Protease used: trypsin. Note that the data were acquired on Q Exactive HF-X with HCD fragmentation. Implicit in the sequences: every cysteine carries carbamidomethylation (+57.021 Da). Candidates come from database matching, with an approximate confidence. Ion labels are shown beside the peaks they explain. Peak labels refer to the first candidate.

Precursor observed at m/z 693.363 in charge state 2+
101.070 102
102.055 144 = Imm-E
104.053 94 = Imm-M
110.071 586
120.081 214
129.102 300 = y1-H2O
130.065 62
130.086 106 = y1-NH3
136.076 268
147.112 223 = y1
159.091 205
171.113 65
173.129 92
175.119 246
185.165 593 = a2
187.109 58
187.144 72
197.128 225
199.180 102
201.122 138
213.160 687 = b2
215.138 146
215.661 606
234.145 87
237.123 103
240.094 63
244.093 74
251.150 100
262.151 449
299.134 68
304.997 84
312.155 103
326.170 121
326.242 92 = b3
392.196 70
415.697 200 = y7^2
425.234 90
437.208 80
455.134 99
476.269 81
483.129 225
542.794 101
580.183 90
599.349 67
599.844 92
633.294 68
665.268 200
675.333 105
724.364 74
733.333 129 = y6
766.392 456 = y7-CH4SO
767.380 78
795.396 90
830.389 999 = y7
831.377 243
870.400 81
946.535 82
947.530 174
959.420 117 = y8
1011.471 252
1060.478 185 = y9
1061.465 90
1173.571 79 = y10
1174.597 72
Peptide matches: {"VLLTEPPM[Oxidation]NPMK": "leaning", "VLLTEPPMNPM[Oxidation]K": "doubtful"}